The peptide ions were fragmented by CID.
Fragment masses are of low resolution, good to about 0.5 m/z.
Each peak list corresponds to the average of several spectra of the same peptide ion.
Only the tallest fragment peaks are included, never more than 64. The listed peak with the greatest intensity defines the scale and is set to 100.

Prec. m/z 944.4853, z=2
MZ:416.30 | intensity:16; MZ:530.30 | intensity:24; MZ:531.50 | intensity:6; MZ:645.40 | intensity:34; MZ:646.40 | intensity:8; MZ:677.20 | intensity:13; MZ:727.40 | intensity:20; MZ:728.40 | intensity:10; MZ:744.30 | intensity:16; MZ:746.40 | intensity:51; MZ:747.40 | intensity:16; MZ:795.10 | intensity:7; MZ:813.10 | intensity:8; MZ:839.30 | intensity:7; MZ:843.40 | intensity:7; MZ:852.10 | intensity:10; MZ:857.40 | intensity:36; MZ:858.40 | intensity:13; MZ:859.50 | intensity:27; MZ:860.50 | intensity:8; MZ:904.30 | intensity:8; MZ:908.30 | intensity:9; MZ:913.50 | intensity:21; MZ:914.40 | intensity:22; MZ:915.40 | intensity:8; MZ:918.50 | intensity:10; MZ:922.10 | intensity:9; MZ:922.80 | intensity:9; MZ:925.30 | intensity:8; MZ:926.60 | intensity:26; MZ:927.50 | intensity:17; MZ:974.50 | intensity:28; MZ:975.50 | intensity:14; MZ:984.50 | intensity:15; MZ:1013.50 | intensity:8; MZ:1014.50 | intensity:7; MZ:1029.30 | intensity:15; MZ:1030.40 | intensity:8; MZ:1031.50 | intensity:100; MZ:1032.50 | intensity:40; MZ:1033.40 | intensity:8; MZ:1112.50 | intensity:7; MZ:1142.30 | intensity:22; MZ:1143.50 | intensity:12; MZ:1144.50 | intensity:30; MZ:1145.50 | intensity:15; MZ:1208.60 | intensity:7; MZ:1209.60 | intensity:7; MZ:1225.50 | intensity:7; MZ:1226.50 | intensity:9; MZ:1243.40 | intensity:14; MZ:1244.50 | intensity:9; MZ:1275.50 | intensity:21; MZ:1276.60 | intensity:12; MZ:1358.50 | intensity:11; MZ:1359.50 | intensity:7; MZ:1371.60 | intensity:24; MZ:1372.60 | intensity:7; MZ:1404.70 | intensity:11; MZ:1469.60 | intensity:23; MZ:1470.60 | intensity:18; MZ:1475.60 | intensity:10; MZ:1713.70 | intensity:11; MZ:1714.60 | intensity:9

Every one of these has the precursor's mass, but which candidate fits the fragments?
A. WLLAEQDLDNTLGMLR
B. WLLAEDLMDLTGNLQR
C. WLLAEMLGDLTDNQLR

(C)
A count of matched b and y ions gives 7 for A, 9 for B and 20 for C.

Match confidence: very strong
Assigned peaks: 416.30 y3; 530.30 y4; 645.40 y5; 646.40 y5 13C; 744.30 b6; 746.40 y6; 747.40 y6 13C; 795.10 y14++; 839.30 b7-H2O; 857.40 b7; 858.40 b7 13C; 859.50 y7; 860.50 y7 13C; 914.40 b8; 915.40 b8 13C; 974.50 y8; 975.50 y8 13C; 1013.50 y9-H2O; 1029.30 b9; 1030.40 b9 13C; 1031.50 y9; 1032.50 y9 13C; 1144.50 y10; 1145.50 y10 13C; 1225.50 b11-H2O; 1275.50 y11; 1276.60 y11 13C; 1358.50 b12; 1359.50 b12 13C; 1404.70 y12; 1475.60 y13; 1713.70 b15; 1714.60 b15 13C